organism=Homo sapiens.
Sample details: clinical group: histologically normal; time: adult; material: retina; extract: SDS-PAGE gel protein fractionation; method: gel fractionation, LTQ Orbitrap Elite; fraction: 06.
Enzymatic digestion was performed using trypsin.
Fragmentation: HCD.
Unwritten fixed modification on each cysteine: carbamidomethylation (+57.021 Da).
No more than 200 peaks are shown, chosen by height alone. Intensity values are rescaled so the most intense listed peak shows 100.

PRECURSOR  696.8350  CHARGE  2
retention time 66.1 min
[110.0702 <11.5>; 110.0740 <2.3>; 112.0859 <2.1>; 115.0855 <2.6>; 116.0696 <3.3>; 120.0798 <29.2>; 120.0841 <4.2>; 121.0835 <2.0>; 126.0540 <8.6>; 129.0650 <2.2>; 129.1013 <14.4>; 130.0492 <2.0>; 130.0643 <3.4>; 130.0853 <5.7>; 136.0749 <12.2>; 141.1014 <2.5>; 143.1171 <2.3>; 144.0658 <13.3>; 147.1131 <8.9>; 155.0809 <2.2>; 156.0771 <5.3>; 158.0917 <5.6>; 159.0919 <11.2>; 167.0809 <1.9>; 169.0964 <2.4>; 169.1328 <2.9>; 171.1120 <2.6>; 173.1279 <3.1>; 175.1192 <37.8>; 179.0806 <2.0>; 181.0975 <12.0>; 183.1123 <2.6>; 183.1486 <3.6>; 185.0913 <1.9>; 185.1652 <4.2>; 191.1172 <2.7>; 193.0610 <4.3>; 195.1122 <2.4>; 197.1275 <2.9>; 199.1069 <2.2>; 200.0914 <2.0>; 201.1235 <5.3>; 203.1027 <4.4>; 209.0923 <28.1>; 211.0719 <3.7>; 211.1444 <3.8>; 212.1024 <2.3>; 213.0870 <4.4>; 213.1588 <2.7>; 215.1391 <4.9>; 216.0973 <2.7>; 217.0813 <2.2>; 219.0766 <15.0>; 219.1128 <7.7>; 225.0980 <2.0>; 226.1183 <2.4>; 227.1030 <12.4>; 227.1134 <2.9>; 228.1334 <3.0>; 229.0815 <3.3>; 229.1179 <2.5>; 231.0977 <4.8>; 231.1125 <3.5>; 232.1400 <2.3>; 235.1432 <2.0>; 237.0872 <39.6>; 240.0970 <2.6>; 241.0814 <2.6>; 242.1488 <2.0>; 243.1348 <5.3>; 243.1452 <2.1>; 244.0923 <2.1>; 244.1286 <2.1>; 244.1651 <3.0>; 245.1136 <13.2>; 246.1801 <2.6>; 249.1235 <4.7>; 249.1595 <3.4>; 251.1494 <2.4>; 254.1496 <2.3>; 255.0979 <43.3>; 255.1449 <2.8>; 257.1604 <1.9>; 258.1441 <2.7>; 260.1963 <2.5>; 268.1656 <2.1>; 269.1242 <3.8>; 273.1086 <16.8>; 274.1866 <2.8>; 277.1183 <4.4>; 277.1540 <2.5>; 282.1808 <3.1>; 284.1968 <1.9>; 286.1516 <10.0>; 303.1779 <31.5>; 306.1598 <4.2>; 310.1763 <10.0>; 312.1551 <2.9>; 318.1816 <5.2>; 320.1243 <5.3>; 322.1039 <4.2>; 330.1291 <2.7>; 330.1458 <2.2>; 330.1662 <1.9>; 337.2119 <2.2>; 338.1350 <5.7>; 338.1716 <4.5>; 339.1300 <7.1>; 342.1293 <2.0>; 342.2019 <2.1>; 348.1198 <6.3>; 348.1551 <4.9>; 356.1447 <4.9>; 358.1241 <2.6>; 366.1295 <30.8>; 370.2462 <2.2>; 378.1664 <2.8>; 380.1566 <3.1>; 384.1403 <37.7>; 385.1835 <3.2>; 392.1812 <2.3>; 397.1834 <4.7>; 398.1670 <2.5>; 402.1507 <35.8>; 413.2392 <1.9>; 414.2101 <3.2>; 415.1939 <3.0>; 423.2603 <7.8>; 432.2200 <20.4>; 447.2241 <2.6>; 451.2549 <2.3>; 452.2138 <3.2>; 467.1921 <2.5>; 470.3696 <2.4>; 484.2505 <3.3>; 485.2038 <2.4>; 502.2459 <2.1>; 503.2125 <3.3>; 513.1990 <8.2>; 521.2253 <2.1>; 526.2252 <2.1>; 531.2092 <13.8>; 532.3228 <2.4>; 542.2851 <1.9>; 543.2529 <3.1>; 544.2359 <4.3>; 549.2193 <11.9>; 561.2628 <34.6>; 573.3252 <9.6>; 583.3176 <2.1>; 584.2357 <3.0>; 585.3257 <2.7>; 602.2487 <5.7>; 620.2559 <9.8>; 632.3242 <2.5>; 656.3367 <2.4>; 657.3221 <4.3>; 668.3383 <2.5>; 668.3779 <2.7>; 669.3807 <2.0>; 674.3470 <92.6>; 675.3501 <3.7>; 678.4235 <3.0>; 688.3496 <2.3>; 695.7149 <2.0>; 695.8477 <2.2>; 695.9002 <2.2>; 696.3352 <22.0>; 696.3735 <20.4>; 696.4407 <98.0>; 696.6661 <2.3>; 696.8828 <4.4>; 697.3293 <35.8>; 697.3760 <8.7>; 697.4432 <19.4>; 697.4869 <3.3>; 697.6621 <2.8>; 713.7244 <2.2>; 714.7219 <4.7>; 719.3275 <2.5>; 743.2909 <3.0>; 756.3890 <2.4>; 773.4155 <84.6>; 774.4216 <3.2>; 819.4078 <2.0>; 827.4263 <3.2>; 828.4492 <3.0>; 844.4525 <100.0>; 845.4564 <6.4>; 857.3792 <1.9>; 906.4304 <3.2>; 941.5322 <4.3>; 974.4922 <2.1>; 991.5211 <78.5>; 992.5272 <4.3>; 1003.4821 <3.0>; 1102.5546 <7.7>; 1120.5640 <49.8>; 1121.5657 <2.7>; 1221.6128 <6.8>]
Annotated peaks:
R-NH3 immonium	112.0859
F immonium	120.0798
F immonium+i	121.0835
int. AV-CO	143.1171
a1	144.0658
y1-NH3	158.0917
int. AV	171.1120
y1	175.1192
int. VL-CO	185.1652
int. FA-CO	191.1172
int. TE-CO	203.1027
int. TE-H2O	213.0870
int. VL	213.1588
int. LE-CO	215.1391
int. FA	219.1128
int. TE	231.0977
int. LE	243.1348
a2	245.1136
int. EF-CO	249.1235
b2-H2O	255.0979
b2	273.1086
int. EF	277.1183
int. AVL	284.1968
y2-NH3	286.1516
y2	303.1779
int. FAV	318.1816
int. EFA-H2O	330.1458
int. VLE	342.2019
int. EFA	348.1551
int. TEF	378.1664
b3-H2O	384.1403
b3	402.1507
int. AVLE	413.2392
y3-H2O	414.2101
y3-NH3	415.1939
y3	432.2200
int. EFAV	447.2241
a4	521.2253
b4-H2O	531.2092
y4-H2O	543.2529
y4-NH3	544.2359
b4	549.2193
y4	561.2628
b5-H2O	602.2487
b5	620.2559
y5-H2O	656.3367
y5-NH3	657.3221
y5	674.3470
y5+i	675.3501
b6	719.3275
y6-NH3	756.3890
y6	773.4155
y6+i	774.4216
y7-NH3	827.4263
y7	844.4525
y7+i	845.4564
y8-NH3	974.4922
y8	991.5211
y8+i	992.5272
y9-H2O	1102.5546
y9	1120.5640
y9+i	1121.5657
y10	1221.6128
ID: [+42.0106]-ETEFAVLEEQR
Probability correct: 0.99
Modifications: acetylation on the N-terminus | Theoretical neutral mass: 1391.6569 Da | Precursor mass error: -1.0 ppm | Intensity explained: 54% | Cleavages seen: 10 of 10 | From protein: Interphotoreceptor matrix proteoglycan 1 (IMPG1, Q17R60) | Location: 225-235 | Protein's organism: Homo sapiens | Neutral mass: 1391.655 Da | Order not fixed by the main ion series: none